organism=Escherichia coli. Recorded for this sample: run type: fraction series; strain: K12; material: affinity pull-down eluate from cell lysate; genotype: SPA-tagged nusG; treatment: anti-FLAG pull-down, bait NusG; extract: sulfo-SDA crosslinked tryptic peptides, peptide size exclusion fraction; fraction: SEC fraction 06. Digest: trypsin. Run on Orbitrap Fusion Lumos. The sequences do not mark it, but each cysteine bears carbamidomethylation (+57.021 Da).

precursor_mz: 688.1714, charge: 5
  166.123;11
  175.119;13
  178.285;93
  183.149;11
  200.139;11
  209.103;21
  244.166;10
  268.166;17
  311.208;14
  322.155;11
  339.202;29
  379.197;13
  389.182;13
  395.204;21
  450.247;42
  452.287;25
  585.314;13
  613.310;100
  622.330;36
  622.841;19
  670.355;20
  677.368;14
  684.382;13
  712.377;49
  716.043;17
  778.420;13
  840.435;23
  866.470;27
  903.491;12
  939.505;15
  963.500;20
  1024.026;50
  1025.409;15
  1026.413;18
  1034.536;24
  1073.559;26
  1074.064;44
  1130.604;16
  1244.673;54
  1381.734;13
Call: HALQYVQPGLALVGDAAHTIHPLAGQGVNLGYR
Conf.: 0.90
Alternative assignments: -
PTMs: none
Formula: C155H242N46O43
Theoretical neutral mass: 3435.8164 Da
Bond coverage: 15 of 32
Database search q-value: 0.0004
Source protein: 3-demethoxyubiquinol 3-hydroxylase (ubiF, P75728)
Protein positions: 274-306
Neutral mass: 3435.821 Da
Assigned peaks:
175.119	y(1)
395.204	y(3)
622.330	y(5)
778.420	y(7)
963.500	y(9)
1034.536	y(10)
1244.673	y(12)
622.841	y(12) 2+
1381.734	y(13)
1024.026	y(20) 2+
1073.559	y(21) 2+
716.043	y(21) 3+
866.470	y(26) 3+
209.103	b(2)
450.247	b(4)
613.310	b(5)
712.377	b(6)
840.435	b(7)
1130.604	y(11)-NH3
585.314	a(5)
684.382	a(6)
268.166	int. PGL
339.202	int. PGLA
452.287	int. PGLAL
1074.064	y(21) 2+ M+1